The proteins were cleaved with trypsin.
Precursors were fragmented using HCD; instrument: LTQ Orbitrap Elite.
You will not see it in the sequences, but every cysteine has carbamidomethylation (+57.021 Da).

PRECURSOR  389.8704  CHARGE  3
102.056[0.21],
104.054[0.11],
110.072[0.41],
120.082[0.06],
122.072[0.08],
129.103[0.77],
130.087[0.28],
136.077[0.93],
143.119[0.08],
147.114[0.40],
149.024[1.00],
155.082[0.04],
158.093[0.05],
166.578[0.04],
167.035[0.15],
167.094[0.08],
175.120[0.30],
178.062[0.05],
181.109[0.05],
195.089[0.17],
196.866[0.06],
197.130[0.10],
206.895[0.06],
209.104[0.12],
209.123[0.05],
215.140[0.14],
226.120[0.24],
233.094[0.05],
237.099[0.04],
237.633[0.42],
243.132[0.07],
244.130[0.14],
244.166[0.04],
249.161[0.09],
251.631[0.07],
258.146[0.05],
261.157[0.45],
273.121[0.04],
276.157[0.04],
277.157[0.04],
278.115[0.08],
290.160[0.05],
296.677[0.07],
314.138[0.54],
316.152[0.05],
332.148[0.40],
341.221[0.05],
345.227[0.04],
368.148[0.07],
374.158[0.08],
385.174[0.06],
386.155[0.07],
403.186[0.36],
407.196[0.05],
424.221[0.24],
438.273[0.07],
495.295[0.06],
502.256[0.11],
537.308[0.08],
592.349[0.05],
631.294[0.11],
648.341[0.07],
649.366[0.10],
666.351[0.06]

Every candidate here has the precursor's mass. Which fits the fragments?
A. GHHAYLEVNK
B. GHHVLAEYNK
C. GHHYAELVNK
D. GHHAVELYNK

Candidate D: GHHAVELYNK. Count of matched b and y ions: 6 for A, 6 for B, 5 for C and 13 for D.

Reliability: very high
Assignments: 102.056 [imm. E] | 110.072 [imm. H] | 129.103 [y1-H2O] | 130.087 [y1-NH3] | 136.077 [imm. Y] | 147.114 [y1] | 166.578 [b3 2+] | 167.094 [a2] | 181.109 [int HA-CO] | 195.089 [b2] | 209.104 [int HA] | 244.130 [y2-NH3] | 249.161 [int LY-CO] | 251.631 [b5 2+] | 261.157 [y2] | 277.157 [int LY] | 278.115 [int YN] | 314.138 [b3-H2O] | 316.152 [b6 2+] | 332.148 [b3] | 385.174 [b4-H2O] | 403.186 [b4] | 407.196 [y3-NH3] | 424.221 [y3] | 502.256 [b5] | 537.308 [y4] | 631.294 [b6] | 648.341 [y5-H2O] | 666.351 [y5]